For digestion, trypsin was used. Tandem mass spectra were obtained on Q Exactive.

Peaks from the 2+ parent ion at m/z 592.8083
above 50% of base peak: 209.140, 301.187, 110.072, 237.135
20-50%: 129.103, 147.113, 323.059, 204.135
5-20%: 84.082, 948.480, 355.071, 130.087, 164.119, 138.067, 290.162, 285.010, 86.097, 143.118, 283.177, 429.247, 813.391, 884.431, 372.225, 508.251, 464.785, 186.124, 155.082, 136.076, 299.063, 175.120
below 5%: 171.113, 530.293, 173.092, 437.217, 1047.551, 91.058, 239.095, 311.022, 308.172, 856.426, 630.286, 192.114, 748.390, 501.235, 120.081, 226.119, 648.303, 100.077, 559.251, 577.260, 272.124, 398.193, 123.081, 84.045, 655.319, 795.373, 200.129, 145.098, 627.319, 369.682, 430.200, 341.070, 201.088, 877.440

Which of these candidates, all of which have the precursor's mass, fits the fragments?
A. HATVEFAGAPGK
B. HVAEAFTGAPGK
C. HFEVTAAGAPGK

B, that is, HVAEAFTGAPGK.

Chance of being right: 0.99
Fragment matches: 84.05 is Imm-E-H2O | 84.08 is Imm-K-NH3 | 110.07 is Imm-H | 120.08 is Imm-F | 129.10 is y1-H2O | 130.09 is y1-NH3 | 143.12 is internal VA-CO | 147.11 is y1 | 155.08 is internal PG | 171.11 is internal VA | 173.09 is internal AE-CO | 186.12 is y2-H2O | 201.09 is internal AE | 204.14 is y2 | 209.14 is a2 | 226.12 is internal GAP | 237.14 is b2 | 272.12 is internal AEA | 283.18 is y3-H2O | 290.16 is b3-H2O | 301.19 is y3 | 308.17 is b3 | 369.68 is b7-H2O^2 | 372.23 is y4 | 398.19 is b8-H2O^2 | 429.25 is y5 | 437.22 is b4 | 508.25 is b5 | 530.29 is y6 | 655.32 is b6 | 795.37 is b8-H2O | 813.39 is b8 | 877.44 is y9 | 884.43 is b9 | 948.48 is y10 | 1047.55 is y11